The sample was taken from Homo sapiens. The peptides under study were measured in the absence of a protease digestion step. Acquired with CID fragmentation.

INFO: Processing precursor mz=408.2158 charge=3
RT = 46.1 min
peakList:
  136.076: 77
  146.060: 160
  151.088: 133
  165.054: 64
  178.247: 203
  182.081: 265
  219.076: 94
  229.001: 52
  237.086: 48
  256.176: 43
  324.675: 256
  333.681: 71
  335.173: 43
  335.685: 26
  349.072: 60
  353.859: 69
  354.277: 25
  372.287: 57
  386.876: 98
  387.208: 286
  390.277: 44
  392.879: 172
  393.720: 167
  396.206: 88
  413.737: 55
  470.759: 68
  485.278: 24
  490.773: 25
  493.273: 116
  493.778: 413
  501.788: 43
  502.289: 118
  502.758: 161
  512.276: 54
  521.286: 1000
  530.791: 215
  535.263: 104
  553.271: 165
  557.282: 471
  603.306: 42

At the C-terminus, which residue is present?
Y, that is, tyrosine.

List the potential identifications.
RVWDIRNTY, confident, 99%

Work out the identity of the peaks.
imm Y = 136.076, y1 = 182.081, b2 = 256.176, y5-18(2+) = 324.675, y5(2+) = 333.681, b5(2+) = 335.685, b6(2+) = 413.737, b7(2+) = 470.759, b8-18(2+) = 512.276, b8(2+) = 521.286, y4-18 = 535.263, y4 = 553.271, b4 = 557.282

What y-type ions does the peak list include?
y1, y4 and y5.

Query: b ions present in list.
b2, b4, b5, b6, b7 and b8.